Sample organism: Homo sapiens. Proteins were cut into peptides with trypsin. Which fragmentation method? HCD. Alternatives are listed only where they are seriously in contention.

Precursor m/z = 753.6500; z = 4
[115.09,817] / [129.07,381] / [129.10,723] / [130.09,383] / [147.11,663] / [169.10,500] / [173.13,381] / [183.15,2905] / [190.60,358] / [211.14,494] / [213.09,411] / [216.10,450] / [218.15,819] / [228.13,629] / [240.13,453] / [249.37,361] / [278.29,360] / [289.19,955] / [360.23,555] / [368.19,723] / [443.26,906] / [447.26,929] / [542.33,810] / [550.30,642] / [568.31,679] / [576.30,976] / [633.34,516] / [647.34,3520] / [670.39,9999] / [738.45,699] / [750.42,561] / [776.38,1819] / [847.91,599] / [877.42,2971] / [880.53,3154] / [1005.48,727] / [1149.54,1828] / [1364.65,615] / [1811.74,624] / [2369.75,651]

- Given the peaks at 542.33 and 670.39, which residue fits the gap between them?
  The gap amounts to 128.06; the matching residue is glutamine (Q) at residue mass 128.06.

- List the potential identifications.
  1. KGTGVVQPLPAAQTVTVSQGSQTEAESAAAK [very strong, 99%]

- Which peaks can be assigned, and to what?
  m/z 129.10: y1-H2O
m/z 130.09: y1-NH3
m/z 147.11: y1
m/z 169.10: b2-NH3
m/z 183.15: int(PL-CO)
m/z 211.14: int(PL)
m/z 216.10: int(SQ)
m/z 218.15: y2
m/z 228.13: int(VQ)
m/z 240.13: int(PAA)
m/z 289.19: y3
m/z 360.23: y4
m/z 368.19: int(PAAQ)
m/z 443.26: b5
m/z 447.26: y5
m/z 542.33: b6
m/z 568.31: int(PAAQTV)
m/z 576.30: y6
m/z 647.34: y7
m/z 670.39: b7
m/z 750.42: b8-NH3
m/z 776.38: y8
m/z 877.42: y9
m/z 880.53: b9
m/z 1005.48: y10
m/z 1149.54: y12